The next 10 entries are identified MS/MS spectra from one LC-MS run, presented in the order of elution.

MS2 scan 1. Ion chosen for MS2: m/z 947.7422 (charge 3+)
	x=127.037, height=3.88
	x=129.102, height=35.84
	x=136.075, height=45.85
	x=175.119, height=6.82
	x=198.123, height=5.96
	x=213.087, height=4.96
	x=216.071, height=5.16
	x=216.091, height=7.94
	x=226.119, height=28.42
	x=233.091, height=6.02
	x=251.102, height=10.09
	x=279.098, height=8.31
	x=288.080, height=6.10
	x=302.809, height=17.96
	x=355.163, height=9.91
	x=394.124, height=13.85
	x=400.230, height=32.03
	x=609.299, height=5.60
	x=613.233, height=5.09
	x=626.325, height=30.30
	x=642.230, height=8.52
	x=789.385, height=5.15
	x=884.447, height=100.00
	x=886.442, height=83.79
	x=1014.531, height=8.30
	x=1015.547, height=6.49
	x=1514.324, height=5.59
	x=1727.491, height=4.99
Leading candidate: YDDPQEDGDITEDNGYKPYPEGPAR, highly likely, 90%
Error: -0.1 ppm
Matched intensity: 60%
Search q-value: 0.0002
Measured neutral mass: 2840.205 Da
Ions assigned: {"886.442": "y8", "136.075": "Y immonium", "400.230": "y4", "626.325": "y6", "226.119": "PQ internal", "394.124": "b3", "251.102": "a2", "355.163": "PQE internal", "279.098": "b2", "1014.531": "y9", "175.119": "y1", "288.080": "DGD internal", "198.123": "PQ-CO internal", "609.299": "y6-NH3", "789.385": "y7", "213.087": "DP internal"}

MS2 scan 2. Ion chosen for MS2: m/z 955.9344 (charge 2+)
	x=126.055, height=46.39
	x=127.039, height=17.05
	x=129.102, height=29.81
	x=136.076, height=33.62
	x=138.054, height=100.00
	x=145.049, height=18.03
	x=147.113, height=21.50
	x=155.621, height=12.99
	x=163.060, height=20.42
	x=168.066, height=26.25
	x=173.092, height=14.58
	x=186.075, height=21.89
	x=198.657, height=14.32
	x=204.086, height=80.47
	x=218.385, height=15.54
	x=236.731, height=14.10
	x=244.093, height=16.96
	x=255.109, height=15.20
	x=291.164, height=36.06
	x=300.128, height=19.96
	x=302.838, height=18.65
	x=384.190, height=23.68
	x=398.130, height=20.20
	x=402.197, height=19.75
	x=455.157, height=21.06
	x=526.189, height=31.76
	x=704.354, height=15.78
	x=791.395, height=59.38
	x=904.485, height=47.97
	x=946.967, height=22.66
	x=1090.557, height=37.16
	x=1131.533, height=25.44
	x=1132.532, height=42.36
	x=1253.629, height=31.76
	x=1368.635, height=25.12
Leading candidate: GDAGNGADYWISRQEGSK, highly likely, 90%
Error: -0.6 ppm
Matched intensity: 44%
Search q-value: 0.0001
Measured neutral mass: 1909.854 Da
Ions assigned: {"791.395": "y7", "904.485": "y8", "1090.557": "y9", "291.164": "y3", "136.076": "Y immonium", "526.189": "b7-NH3", "1253.629": "y10", "129.102": "y1-H2O", "1368.635": "y11", "147.113": "y1", "455.157": "b6-NH3", "398.130": "b5-NH3", "300.128": "AGNG internal", "402.197": "y4-H2O", "244.093": "b3"}

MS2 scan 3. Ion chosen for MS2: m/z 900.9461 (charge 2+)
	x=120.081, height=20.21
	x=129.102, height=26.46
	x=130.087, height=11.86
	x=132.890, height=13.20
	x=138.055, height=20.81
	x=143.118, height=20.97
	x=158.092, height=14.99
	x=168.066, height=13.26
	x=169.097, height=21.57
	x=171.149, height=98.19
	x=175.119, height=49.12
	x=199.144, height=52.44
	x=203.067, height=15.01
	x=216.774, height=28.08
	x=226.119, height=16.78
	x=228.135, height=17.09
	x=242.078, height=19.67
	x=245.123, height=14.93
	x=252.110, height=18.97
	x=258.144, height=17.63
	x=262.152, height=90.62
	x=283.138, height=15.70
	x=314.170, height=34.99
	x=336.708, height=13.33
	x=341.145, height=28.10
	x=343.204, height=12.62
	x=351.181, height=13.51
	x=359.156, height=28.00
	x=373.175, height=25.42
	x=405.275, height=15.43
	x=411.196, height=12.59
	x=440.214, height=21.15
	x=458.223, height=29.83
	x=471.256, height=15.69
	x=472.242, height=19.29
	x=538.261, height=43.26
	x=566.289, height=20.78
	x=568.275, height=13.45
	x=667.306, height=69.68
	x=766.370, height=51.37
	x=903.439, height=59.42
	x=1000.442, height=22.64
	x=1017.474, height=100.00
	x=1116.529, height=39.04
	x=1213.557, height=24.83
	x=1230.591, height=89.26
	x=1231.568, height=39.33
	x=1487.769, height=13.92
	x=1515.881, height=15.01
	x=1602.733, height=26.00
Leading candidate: VVDSGINVNHVEFESR, almost certain, 99%
Error: -1.4 ppm
Matched intensity: 69%
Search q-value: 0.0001
Measured neutral mass: 1799.878 Da
Ions assigned: {"1017.474": "y8", "171.149": "a2", "262.152": "y2", "1230.591": "y10", "667.306": "y5", "903.439": "y7", "199.144": "b2", "766.370": "y6", "175.119": "y1", "538.261": "y4", "1116.529": "y9", "314.170": "b3", "458.223": "b5", "359.156": "VDSG internal", "1602.733": "y14", "1213.557": "y10-NH3", "1000.442": "y8-NH3", "440.214": "b5-H2O", "120.081": "F immonium", "252.110": "NH internal", "258.144": "SGI internal", "228.135": "IN internal", "203.067": "DS internal", "158.092": "y1-NH3", "245.123": "y2-NH3"}

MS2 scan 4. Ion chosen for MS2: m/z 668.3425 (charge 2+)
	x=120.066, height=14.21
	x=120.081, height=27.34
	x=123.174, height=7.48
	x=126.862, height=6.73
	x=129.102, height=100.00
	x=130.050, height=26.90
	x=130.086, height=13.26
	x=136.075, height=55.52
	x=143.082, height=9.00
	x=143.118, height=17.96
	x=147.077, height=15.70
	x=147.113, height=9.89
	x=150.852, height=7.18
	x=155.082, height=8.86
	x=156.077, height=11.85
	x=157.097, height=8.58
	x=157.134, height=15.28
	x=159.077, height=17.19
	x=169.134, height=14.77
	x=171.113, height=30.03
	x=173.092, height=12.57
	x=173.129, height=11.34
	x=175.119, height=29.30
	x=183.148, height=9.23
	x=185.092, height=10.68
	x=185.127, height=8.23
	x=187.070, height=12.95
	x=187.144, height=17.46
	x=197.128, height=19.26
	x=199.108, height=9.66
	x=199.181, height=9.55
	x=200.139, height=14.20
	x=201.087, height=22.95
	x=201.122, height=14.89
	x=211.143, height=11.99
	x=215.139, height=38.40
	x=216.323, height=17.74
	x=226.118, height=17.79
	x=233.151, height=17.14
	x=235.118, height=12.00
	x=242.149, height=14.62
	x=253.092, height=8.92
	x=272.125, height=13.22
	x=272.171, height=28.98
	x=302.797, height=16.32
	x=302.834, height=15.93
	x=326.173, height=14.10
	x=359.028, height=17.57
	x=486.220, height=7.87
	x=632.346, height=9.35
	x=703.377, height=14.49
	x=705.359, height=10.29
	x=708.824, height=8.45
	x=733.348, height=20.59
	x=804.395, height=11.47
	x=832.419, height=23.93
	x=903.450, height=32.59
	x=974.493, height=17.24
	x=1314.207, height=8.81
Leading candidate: VAAKFDAEAAELT, almost certain, 99%
Error: -1.0 ppm
Matched intensity: 26%
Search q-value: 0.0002
Measured neutral mass: 1334.670 Da
Ions assigned: {"215.139": "y2-H2O", "903.450": "b9", "171.113": "b2", "120.081": "F immonium", "832.419": "b8", "143.118": "a2", "974.493": "b10", "233.151": "y2", "242.149": "b3", "703.377": "b7", "120.066": "y1", "272.125": "AEA internal", "632.346": "b6"}

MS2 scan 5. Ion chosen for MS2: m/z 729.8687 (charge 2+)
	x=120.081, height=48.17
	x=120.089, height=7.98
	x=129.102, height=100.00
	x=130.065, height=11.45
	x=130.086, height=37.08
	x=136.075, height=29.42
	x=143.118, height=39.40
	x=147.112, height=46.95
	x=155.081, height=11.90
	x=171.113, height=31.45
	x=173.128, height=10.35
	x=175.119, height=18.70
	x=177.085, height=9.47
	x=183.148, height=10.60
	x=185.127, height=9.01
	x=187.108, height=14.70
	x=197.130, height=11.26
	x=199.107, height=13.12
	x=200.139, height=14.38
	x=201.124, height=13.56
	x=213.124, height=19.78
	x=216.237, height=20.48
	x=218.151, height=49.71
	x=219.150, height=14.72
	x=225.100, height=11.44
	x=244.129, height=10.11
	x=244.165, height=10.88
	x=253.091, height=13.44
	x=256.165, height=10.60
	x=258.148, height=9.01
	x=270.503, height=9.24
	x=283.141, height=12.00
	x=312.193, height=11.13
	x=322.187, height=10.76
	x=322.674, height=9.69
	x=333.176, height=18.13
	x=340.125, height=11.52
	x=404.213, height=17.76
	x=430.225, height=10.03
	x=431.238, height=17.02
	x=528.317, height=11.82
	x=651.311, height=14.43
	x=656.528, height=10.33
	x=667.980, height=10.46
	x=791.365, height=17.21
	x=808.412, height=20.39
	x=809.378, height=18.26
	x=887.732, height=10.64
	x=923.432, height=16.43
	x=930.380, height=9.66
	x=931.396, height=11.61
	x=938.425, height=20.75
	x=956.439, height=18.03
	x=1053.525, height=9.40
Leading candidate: [Formyl]-ALVSHDGTFVADAK, highly likely, 85%; something else, less likely, 15%
Error: +5.3 ppm
Matched intensity: 64%
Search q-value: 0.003
Measured neutral mass: 1457.723 Da
Ions assigned: {"129.102": "y1-H2O", "218.151": "y2", "120.081": "F immonium", "147.112": "y1", "143.118": "VA-CO internal", "130.086": "y1-NH3", "171.113": "VA internal", "938.425": "b9-H2O", "808.412": "y8", "213.124": "b2", "809.378": "b8", "333.176": "y3", "956.439": "b9", "404.213": "y4", "791.365": "b8-H2O", "923.432": "y9", "187.108": "VS internal", "651.311": "b6", "200.139": "y2-H2O", "201.124": "y2-NH3", "253.091": "HD internal", "340.125": "SHD internal", "225.100": "SH internal", "312.193": "b3", "185.127": "a2"}

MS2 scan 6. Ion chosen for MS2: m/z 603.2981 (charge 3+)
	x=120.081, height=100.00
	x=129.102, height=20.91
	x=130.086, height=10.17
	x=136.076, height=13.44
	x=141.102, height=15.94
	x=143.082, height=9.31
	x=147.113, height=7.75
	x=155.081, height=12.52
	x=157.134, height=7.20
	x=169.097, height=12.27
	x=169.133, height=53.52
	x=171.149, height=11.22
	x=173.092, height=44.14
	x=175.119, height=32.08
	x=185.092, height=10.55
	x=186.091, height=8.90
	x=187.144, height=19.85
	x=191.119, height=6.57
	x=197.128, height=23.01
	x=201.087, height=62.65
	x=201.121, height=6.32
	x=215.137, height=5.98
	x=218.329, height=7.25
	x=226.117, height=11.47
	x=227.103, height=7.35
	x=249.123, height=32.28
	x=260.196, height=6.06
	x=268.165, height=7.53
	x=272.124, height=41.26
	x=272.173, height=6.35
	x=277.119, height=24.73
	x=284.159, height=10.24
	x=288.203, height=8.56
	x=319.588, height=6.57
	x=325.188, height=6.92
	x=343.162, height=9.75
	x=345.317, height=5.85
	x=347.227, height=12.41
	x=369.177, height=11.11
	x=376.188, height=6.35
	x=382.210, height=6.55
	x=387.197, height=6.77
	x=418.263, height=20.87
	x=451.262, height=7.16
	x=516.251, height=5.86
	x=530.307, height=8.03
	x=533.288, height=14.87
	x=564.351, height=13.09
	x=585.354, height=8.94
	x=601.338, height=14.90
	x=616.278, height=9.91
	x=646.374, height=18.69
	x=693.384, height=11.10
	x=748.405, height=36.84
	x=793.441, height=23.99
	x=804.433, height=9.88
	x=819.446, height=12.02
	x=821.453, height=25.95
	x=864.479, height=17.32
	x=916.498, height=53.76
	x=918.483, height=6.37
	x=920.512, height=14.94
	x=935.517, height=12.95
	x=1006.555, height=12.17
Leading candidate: FESPVANM[Oxidation]PAFANQLR, almost certain, 99%
Error: +0.1 ppm
Matched intensity: 32%
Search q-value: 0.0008
Measured neutral mass: 1806.872 Da
Ions assigned: {"120.081": "F immonium", "916.498": "y8", "748.405": "y6", "249.123": "a2", "175.119": "y1", "277.119": "b2", "601.338": "y5", "819.446": "y7", "284.159": "SPV internal", "288.203": "y2", "530.307": "y4", "268.165": "PVA internal", "382.210": "PVAN internal"}

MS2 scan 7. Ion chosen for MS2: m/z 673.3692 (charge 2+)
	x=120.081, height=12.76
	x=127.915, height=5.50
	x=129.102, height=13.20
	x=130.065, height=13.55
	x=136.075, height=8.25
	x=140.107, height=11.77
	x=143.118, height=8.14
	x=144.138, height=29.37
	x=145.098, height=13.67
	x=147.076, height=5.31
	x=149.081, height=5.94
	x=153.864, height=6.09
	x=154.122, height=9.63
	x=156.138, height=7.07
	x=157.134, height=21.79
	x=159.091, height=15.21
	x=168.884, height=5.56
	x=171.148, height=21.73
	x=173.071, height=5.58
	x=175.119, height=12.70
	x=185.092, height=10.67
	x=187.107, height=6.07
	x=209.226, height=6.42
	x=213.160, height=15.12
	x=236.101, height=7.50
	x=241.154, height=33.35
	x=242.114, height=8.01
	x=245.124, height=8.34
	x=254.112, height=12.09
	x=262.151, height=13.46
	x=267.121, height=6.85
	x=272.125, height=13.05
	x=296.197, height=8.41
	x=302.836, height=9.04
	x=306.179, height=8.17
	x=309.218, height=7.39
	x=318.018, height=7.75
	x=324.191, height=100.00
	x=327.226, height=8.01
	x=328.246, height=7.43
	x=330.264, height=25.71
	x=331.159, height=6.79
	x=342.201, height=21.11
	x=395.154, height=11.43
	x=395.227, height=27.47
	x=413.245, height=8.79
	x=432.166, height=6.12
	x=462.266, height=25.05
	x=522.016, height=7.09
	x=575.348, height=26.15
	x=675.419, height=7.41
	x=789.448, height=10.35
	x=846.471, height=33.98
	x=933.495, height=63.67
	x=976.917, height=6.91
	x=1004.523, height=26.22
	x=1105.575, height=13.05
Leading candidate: [Formyl]-LVTASGDVITVSR, highly likely, 85%; something else, less likely, 15%
Error: -0.8 ppm
Matched intensity: 53%
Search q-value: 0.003
Measured neutral mass: 1344.724 Da
Ions assigned: {"324.191": "b3-H2O", "933.495": "y9", "846.471": "y8", "241.154": "b2", "395.227": "y7^2", "1004.523": "y10", "575.348": "y5", "462.266": "y4", "342.201": "b3", "213.160": "a2", "262.151": "y2", "272.125": "GDV internal", "1105.575": "y11", "175.119": "y1", "789.448": "y7", "413.245": "b4", "245.124": "y2-NH3", "187.107": "VS internal"}

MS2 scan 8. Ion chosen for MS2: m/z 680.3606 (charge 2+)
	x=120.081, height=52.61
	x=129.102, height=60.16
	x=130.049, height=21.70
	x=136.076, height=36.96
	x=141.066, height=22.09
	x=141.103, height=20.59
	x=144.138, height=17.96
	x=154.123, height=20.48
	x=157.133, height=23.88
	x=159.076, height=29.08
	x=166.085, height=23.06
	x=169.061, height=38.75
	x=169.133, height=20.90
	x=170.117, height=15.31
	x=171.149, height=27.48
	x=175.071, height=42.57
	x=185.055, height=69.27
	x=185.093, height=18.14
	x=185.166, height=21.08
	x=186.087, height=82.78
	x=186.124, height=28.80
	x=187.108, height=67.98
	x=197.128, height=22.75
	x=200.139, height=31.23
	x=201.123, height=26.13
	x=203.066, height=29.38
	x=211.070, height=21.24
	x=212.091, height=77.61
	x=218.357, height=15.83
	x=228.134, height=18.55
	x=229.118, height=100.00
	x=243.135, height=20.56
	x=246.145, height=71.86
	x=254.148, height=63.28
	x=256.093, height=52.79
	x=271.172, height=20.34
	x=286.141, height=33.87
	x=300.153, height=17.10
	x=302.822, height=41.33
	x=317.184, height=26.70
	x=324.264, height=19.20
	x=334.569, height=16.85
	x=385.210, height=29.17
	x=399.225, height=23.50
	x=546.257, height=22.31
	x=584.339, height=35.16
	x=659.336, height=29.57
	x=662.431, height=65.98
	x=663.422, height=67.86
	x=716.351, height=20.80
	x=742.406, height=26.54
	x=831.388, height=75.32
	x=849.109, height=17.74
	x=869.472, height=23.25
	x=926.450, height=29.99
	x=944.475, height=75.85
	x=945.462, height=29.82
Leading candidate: DSASGKLGDLVANL, almost certain, 99%
Error: +1.8 ppm
Matched intensity: 37%
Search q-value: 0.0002
Measured neutral mass: 1358.707 Da
Ions assigned: {"229.118": "y2-NH3", "944.475": "b10", "831.388": "b9", "246.145": "y2", "185.055": "b2-H2O", "256.093": "b3-H2O", "175.071": "a2", "286.141": "LGD internal", "926.450": "b10-H2O", "659.336": "b7", "203.066": "b2", "385.210": "GDLV internal", "317.184": "y3", "399.225": "y4-NH3", "546.257": "b6", "716.351": "b8", "228.134": "y2-H2O", "300.153": "y3-NH3"}

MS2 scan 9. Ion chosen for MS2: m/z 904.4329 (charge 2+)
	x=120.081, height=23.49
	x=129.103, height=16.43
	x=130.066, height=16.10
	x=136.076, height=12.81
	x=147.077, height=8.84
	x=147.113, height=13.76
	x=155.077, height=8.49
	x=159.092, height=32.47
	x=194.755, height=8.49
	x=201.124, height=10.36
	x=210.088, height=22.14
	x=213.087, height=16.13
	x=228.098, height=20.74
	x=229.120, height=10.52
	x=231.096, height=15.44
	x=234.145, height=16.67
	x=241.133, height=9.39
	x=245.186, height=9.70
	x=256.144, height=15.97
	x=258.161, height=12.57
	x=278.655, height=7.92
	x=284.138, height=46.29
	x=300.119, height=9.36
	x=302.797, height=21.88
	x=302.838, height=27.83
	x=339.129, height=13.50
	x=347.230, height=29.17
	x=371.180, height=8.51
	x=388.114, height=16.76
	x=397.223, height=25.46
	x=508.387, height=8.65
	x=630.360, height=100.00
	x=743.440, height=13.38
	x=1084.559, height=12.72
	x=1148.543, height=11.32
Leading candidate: GSTEWVEEM[Oxidation]LPWLSK, highly likely, 90%
Error: +0.8 ppm
Matched intensity: 41%
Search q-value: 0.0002
Measured neutral mass: 1806.851 Da
Ions assigned: {"630.360": "y5", "159.092": "W immonium", "347.230": "y3", "397.223": "LPW internal", "228.098": "b3-H2O", "234.145": "y2", "129.103": "y1-H2O", "147.113": "y1", "743.440": "y6"}

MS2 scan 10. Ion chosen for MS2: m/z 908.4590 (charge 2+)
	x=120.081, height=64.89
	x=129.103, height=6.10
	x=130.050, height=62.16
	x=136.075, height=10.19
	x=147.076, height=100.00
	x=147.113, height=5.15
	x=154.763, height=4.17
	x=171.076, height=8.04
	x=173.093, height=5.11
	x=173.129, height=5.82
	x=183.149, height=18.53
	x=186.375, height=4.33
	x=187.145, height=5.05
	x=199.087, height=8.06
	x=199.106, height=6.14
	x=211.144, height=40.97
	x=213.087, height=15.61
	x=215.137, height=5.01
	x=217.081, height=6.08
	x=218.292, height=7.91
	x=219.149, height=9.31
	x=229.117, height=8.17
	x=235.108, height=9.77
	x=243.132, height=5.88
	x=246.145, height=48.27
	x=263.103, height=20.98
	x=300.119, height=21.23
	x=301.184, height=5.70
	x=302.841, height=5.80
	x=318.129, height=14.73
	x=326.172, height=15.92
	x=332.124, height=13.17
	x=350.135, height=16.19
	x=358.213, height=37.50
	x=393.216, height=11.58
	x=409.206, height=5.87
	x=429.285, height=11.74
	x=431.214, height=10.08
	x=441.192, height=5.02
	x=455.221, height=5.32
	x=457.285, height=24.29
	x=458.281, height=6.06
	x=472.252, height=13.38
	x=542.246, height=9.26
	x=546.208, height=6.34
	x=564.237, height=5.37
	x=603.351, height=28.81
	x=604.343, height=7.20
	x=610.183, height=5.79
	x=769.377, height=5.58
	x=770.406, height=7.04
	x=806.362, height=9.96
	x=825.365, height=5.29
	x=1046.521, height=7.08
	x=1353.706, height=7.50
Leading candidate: FDSLPPLFEANINGPGK, highly likely, 90%
Error: -9.3 ppm
Matched intensity: 27%
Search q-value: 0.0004
Measured neutral mass: 1814.903 Da
Ions assigned: {"120.081": "F immonium", "358.213": "y4", "263.103": "b2", "350.135": "b3", "472.252": "y5", "332.124": "b3-H2O", "235.108": "a2", "1353.706": "y13", "1046.521": "b9", "770.406": "b7", "129.103": "y1-H2O", "301.184": "y3", "455.221": "y5-NH3", "147.113": "y1"}

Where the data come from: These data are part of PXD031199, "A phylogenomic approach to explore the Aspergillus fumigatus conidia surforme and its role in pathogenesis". Conditions of this sample: material: conidial surface peptides (trypsin shaving); medium: potato dextrose agar. Protein digestion was performed with trypsin. Which instrument? Q Exactive HF.